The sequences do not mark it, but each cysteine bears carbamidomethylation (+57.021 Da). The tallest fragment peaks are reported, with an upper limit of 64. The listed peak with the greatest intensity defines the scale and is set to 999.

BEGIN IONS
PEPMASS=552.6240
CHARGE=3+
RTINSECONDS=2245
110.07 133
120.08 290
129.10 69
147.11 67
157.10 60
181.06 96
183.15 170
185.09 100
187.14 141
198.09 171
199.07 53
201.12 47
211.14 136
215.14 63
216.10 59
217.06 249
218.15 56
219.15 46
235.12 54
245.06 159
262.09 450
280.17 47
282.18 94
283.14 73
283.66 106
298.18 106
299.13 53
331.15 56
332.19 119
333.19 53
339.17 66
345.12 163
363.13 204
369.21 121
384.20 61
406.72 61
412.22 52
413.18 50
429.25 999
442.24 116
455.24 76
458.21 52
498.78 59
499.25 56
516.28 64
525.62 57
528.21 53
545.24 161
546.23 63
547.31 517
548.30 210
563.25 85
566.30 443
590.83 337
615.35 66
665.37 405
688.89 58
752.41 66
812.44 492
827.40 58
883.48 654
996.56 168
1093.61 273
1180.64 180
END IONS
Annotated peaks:
147.11 → y1
218.15 → y2
332.19 → y3
429.25 → y4
566.30 → y5
283.66 → y5++
665.37 → y6
333.19 → y6++
812.44 → y7
406.72 → y7++
883.48 → y8
442.24 → y8++
996.56 → y9
498.78 → y9++
1093.61 → y10
547.31 → y10++
1180.64 → y11
590.83 → y11++
262.09 → b2
363.13 → b3
563.25 → b5
129.10 → y1-H2O
201.12 → y2-NH3
412.22 → y4-NH3
688.89 → y13-H2O++
198.09 → b2-CH4SO
245.06 → b2-NH3
299.13 → b3-CH4SO
345.12 → b3-H2O
458.21 → b4-H2O
499.25 → b5-CH4SO
545.24 → b5-H2O
546.23 → b5-NH3
827.40 → b8-NH3
157.10 → internal SP-CO
183.15 → internal PL-CO
185.09 → internal SP
187.14 → internal TI-CO
211.14 → internal PL
215.14 → internal TI
216.10 → internal NT
235.12 → internal HP
280.17 → internal ISP-H2O
282.18 → internal PLA
283.14 → internal PNA
298.18 → internal ISP
369.21 → internal SPLA
384.20 → internal FVH
455.24 → internal AFVH
110.07 → imm(H)
120.08 → imm(F)
Sequence: M[Oxidation]NTISPLAFVHPNAK, probability 0.99
Molecular formula: C74H118N20O21S
Calculated mass: 1654.8501 Da
Share of listed intensity explained: 89%
Bonds covered: 13 of 14
Observed mass: 1654.850 Da

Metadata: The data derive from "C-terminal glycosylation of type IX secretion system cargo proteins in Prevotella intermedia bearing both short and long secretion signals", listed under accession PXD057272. Sampled organism(s): Prevotella intermedia ATCC 25611 = DSM 20706. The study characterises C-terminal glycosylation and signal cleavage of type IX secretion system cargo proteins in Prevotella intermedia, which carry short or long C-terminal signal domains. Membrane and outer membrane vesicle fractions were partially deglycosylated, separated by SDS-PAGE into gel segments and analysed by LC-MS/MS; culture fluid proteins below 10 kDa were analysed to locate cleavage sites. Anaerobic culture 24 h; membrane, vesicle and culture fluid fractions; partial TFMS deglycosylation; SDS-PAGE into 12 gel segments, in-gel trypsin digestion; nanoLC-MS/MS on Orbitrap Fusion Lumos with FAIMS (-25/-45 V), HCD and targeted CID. Sample conditions: strain: ATCC 25611; medium: brain-heart infusion and tryptic soy broth with hemin, vitamin K and cysteine; time: 24 h growth. For digestion, trypsin was used. Spectrometer: Orbitrap Fusion Lumos.